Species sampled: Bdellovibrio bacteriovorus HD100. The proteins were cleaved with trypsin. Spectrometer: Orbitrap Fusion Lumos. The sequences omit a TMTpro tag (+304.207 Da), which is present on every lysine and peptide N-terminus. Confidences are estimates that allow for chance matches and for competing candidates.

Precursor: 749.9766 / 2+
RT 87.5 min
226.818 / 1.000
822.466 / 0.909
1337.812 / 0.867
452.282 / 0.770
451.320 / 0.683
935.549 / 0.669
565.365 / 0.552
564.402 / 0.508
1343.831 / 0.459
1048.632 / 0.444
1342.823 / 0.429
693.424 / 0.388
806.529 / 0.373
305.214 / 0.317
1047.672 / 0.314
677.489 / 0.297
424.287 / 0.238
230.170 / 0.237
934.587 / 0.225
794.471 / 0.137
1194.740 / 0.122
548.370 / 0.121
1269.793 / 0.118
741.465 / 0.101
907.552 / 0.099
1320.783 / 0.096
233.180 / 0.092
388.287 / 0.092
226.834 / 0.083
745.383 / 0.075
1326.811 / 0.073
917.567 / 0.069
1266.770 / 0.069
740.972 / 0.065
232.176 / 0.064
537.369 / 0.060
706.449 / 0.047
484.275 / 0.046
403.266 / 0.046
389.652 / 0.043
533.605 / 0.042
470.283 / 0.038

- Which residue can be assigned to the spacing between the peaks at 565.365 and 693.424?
  Measured gap 128.059 versus residue mass 128.059: a match to glutamine (Q).

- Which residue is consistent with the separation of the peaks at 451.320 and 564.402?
  gap=113.082; residue=leucine or isoleucine (L/I); residue mass=113.084

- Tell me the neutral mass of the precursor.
  By the relation M = (m/z − 1.00728) × 2, M is 1497.939 Da.

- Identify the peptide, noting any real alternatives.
  FLQEILK (confidence 0.99)

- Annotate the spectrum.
  305.214 (tag ion) | 424.287 (a1) | 451.320 (y1) | 452.282 (b1) | 484.275 (internal LQEI) | 537.369 (a2) | 564.402 (y2) | 565.365 (b2) | 677.489 (y3) | 693.424 (b3) | 740.972 (prec-H2O++) | 741.465 (prec-NH3++) | 794.471 (a4) | 806.529 (y4) | 822.466 (b4) | 907.552 (a5) | 917.567 (y5-NH3) | 934.587 (y5) | 935.549 (b5) | 1047.672 (y6) | 1048.632 (b6)

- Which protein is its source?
  Putative signal peptide protein (Bd2809, Q6MJG8), residues 199 to 205.

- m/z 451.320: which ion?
  At m/z 451.320: y1, corresponding to the last residue (K), charge 1+.